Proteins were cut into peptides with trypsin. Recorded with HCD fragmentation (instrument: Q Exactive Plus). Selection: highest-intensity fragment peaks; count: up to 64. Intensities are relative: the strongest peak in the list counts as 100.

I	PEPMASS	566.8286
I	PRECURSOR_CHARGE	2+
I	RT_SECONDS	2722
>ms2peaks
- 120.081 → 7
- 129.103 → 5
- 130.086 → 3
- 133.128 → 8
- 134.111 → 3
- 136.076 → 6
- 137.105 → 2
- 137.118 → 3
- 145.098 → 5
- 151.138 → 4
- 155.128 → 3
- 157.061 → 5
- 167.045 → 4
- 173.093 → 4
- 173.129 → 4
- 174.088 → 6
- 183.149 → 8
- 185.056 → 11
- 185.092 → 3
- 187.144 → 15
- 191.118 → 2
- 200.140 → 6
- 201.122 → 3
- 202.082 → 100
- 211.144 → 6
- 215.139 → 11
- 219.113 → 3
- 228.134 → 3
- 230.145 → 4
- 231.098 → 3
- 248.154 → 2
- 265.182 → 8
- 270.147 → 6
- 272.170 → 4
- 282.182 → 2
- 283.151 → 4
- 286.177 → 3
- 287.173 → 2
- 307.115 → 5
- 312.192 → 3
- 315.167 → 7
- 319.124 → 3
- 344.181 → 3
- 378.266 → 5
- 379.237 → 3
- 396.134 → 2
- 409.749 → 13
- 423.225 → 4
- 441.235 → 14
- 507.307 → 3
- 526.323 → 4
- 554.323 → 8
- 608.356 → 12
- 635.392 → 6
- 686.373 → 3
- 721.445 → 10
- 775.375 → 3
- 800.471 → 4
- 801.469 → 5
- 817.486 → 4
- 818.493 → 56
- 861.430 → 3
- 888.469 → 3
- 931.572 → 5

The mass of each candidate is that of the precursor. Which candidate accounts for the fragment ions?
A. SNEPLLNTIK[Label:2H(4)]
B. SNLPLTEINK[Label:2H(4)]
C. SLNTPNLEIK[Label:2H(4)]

B, peptide SNLPLTEINK[Label:2H(4)].

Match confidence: 0.99
Peak identities: 151.138 -> y1 +K[Label:2H(4)], 265.182 -> y2 +N, 378.266 -> y3 +I, 507.307 -> y4 +E, 608.356 -> y5 +T, 721.445 -> y6 +L, 818.493 -> y7 +P, 409.749 -> y7^2+, 931.572 -> y8 +L, 202.082 -> b2 +SN, 315.167 -> b3 +L, 133.128 -> y1-H2O, 134.111 -> y1-NH3, 248.154 -> y2-NH3, 801.469 -> y7-NH3, 185.056 -> b2-NH3, 174.088 -> a2, 287.173 -> a3, 183.149 -> LP-CO internal, 187.144 -> LT-CO internal, 200.140 -> NL-CO internal, 211.144 -> LP internal, 215.139 -> LT internal, 228.134 -> NL internal, 231.098 -> TE internal, 312.192 -> PLT internal, 344.181 -> LTE internal, 441.235 -> PLTE internal, 554.323 -> PLTEI internal